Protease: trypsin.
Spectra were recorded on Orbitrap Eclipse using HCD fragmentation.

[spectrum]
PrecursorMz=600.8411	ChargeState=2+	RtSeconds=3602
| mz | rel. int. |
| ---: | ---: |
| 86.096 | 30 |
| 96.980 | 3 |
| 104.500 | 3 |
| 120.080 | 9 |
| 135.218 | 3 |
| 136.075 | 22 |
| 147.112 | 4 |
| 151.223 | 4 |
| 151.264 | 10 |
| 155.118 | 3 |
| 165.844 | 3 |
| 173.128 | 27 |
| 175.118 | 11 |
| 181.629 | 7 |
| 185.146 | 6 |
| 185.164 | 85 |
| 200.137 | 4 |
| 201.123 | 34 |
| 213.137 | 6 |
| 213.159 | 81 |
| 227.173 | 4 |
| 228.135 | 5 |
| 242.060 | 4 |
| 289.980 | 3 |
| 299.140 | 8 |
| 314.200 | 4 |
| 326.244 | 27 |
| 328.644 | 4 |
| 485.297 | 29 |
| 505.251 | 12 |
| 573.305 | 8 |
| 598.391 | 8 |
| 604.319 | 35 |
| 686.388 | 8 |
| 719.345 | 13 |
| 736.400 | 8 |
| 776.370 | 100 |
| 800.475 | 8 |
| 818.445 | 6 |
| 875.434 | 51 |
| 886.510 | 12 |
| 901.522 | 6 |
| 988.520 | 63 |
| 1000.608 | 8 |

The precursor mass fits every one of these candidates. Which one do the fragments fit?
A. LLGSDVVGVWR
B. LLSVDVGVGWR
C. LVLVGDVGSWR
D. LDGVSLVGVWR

C
b and y ions that find a matching peak: 2 for A, 2 for B, 9 for C and 1 for D.

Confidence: 99%
Ions assigned:
- 86.096: Imm-L/I
- 175.118: y1
- 185.164: a2
- 213.159: b2
- 326.244: b3
- 505.251: y4
- 604.319: y5
- 719.345: y6
- 776.370: y7
- 875.434: y8
- 988.520: y9